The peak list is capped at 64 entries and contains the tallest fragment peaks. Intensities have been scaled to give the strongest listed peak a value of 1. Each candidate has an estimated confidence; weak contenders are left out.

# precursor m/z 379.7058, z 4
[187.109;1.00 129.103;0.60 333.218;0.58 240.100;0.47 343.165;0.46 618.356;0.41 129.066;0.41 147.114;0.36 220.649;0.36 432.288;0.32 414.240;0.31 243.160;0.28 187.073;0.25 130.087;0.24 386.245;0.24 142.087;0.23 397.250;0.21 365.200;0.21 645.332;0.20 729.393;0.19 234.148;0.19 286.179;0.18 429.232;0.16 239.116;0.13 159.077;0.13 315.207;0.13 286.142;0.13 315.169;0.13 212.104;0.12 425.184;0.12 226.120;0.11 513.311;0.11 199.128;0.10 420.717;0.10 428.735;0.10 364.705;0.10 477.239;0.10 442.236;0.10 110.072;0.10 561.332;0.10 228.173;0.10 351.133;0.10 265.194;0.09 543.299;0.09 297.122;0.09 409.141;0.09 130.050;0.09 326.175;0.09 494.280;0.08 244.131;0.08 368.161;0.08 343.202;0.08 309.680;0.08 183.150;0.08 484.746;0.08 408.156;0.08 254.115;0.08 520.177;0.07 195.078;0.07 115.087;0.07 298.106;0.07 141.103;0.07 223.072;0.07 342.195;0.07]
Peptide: VKDAVEQQGEVK[+58.0055]K [0.75]
Measured neutral mass: 1514.794 Da
Peaks accounted for: 129.103 -> y1-H2O+ | 333.218 -> y2+ | 618.356 -> y5+ | 147.114 -> y1+ | 432.288 -> y3+ | 414.240 -> b4+ | 130.087 -> y1-NH3+ | 386.245 -> a4+ | 365.200 -> y6-NH3++ | 729.393 -> y6-NH3+ | 429.232 -> y7-NH3++ | 315.207 -> a3+ | 286.142 -> int DAV | 315.169 -> int KDA | 513.311 -> b5+ | 428.735 -> y7-H2O++ | 364.705 -> y6-H2O++ | 561.332 -> y4+ | 228.173 -> b2+ | 326.175 -> b3-NH3+ | 343.202 -> b3+ | 309.680 -> y5++

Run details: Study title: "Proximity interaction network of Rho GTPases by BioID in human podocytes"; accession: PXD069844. The analysed material came from Homo sapiens. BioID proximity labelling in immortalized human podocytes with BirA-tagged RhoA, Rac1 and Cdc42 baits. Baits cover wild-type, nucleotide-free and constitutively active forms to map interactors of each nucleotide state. Experimental condition: material: immortalized podocytes, streptavidin pulldown; treatment: BioID bait Rac1; genotype: wild type. The enzyme used for digestion was trypsin. Instrument | Orbitrap Fusion.